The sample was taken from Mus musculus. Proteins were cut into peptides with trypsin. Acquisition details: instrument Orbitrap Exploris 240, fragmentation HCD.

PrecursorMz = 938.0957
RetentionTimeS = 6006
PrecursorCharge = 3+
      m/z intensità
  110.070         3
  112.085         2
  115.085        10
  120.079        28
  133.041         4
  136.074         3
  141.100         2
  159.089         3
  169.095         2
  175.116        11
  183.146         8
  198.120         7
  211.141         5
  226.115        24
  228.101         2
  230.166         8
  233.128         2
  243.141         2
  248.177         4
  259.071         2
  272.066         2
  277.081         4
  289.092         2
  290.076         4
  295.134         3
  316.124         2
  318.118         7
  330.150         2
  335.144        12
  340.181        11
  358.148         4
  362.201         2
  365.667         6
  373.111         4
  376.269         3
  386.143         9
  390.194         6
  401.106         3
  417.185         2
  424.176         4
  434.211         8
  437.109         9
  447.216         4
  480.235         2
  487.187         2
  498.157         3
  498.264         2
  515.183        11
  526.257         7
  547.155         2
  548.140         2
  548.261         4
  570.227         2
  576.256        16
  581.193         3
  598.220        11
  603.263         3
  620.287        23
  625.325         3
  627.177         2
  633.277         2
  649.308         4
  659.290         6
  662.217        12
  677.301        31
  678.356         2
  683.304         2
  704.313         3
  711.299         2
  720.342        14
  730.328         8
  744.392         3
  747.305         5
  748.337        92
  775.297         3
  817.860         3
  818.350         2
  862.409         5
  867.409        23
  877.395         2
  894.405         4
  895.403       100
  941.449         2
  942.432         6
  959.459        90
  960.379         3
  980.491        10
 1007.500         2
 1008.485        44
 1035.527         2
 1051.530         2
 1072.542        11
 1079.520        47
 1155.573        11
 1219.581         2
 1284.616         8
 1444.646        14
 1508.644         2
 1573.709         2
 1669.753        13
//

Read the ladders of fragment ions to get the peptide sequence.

The neutral mass of the precursor (m/z 938.0957, 3+) is 2811.265 Da.

The y series is read from the C-terminus and starts from water plus a proton (19.018):
y1 175.116: +156.098 = R
y2 335.144: +160.028 = C(+57.02)
y3 434.211: +99.067 = V
y4 620.287: +186.076 = W
y6 862.409: +242.122 = tentatively E + L/I, order unknown
y7 959.459: +97.050 = P
y8 1072.542: +113.083 = L/I
y9 1219.581: +147.039 = M(+15.99)
y11 1508.644: +289.063 = tentatively C(+57.02) + E, order unknown
Step from the last y ion to MH+: 1303.63 = residues left unassigned

b fragments, read from the N-terminus, starting with one proton (1.007):
b1 390.194: +389.187 = C(+57.02) with the terminal +229.16
b2 447.216: +57.022 = G
b3 576.256: +129.040 = E
b4 677.301: +101.045 = T
b5 748.337: +71.036 = A
b6 895.403: +147.066 = F
b7 1008.485: +113.082 = L/I
b8 1079.520: +71.035 = A

Between the cleavages of b 1079.520 and y 1508.644, by the precursor mass: 225.12 = tentatively P + Q, order unknown

These singly charged ions give only part of the sequence: (+229.16)-C(+57.02)GETAFLA{225.12}{289.063}M(+15.99)LP{242.122}WVC(+57.02)R. L stands for leucine or isoleucine, which have the same mass.

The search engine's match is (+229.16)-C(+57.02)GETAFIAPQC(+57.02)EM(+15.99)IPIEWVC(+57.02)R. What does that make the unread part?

PQ accounts for the 225.12 gap (calc. 225.111).
C(+57.02)E accounts for the 289.063 gap (calc. 289.073).
IE accounts for the 242.122 gap (calc. 242.127).
Calculated mass 2811.306 Da; observed 2811.265 Da.

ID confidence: 99%
Peaks accounted for:
895.403: b6
748.337: b5
959.459: y7
1079.520: b8
1008.485: b7
677.301: b4
120.079: Imm-F
226.115: PQ internal
620.287: y4
867.409: a6
576.256: b3
1444.646: y11-CH4SO
720.342: a5
1669.753: y13-CH4SO
335.144: y2
662.217: PQC(+57.02)EM(+15.99) internal
340.181: PIE internal
1072.542: y8
175.116: y1
515.183: PQC(+57.02)E internal
1155.573: y9-CH4SO
980.491: a7
386.143: PQC(+57.02) internal
437.109: C(+57.02)EM(+15.99) internal
1284.616: y10-CH4SO
183.146: IP-CO internal
230.166: cleaved tag
434.211: y3
730.328: b5-H2O
526.257: PIEW internal
198.120: PQ-CO internal
318.118: y2-NH3
659.290: b4-H2O
390.194: b1
942.432: y7-NH3
862.409: y6
211.141: IP internal
548.261: a3
649.308: a4
290.076: C(+57.02)E internal
133.041: Imm-C(cam)
447.216: b2
277.081: EM(+15.99) internal
625.325: PIEWV internal
603.263: y4-NH3
775.297: PQC(+57.02)EM(+15.99)I internal
159.089: Imm-W
417.185: y3-NH3
141.100: AP-CO internal
1051.530: a8
1219.581: y9
941.449: y7-H2O
480.235: y7++
289.092: QC(+57.02) internal
877.395: b6-H2O
1508.644: y11
272.066: C(+57.02)E-H2O internal
362.201: a1
112.085: Imm-R-NH3
259.071: EM(+15.99)-H2O internal
316.124: EW internal
169.095: AP internal